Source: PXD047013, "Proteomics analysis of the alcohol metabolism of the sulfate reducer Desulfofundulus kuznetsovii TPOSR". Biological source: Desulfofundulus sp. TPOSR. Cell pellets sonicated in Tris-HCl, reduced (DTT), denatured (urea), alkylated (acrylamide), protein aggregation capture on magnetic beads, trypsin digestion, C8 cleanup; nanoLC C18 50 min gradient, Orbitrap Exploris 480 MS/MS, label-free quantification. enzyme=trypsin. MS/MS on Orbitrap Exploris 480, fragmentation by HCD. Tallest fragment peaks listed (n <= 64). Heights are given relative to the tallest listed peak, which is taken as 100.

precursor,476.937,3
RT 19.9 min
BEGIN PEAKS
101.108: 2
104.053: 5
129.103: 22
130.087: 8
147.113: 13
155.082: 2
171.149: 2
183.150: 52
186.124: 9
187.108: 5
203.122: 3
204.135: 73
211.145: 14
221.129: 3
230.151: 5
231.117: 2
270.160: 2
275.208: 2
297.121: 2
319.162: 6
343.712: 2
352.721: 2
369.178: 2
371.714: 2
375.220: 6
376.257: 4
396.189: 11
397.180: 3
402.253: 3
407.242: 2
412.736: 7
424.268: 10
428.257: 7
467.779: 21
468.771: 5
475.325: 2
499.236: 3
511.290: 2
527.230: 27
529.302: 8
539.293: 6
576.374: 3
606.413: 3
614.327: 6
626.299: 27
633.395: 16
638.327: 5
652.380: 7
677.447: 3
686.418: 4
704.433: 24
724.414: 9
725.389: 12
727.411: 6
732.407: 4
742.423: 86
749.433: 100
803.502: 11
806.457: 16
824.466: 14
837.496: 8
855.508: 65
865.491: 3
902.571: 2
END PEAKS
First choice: QAD(-h2o)VMVVAGTVTKK
Match confidence: 70%
Alternatives: none
Fragment assignments: 626.299 -> b6+ | 527.230 -> b5+ | 704.433 -> y7+ | 129.103 -> y1-H2O+ | 633.395 -> y6+ | 147.113 -> y1+ | 803.502 -> y8+ | 396.189 -> b4+ | 130.087 -> y1-NH3+ | 104.053 -> imm M | 376.257 -> y3+ | 686.418 -> y7-H2O+ | 499.236 -> a5+ | 402.253 -> y8++ | 576.374 -> y5+ | 902.571 -> y9+ | 352.721 -> y7++ | 101.108 -> imm K | 475.325 -> y4+ | 297.121 -> b3+ | 343.712 -> y7-H2O++ | 275.208 -> y2+